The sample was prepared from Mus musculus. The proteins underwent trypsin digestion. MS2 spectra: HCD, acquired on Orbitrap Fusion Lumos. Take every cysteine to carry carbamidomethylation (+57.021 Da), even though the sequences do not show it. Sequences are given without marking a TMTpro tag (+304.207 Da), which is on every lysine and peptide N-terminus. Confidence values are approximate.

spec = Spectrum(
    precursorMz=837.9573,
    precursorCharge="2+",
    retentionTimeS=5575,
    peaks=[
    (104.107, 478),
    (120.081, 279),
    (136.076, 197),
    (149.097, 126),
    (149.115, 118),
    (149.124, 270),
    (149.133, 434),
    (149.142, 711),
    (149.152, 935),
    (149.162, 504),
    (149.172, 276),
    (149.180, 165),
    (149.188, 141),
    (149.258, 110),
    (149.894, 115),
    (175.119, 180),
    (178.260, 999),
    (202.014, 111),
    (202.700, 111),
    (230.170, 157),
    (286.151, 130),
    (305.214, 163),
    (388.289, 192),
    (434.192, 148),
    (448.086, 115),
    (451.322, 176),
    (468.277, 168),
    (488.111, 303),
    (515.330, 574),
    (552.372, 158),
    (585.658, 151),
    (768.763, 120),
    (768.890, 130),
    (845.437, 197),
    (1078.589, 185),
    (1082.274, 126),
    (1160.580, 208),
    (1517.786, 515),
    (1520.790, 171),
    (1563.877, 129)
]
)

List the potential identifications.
{"YETFISDVLQR": "confident, 99%"}

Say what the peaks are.
175.119 y1 +R; 515.330 y4 +VLQ; 1078.589 y9; 468.277 b1 +Y; 845.437 b4 +ETF; 1160.580 b7 +ISD; 286.151 y2-NH3; 120.081 imm(F); 136.076 imm(Y); 305.214 whole tag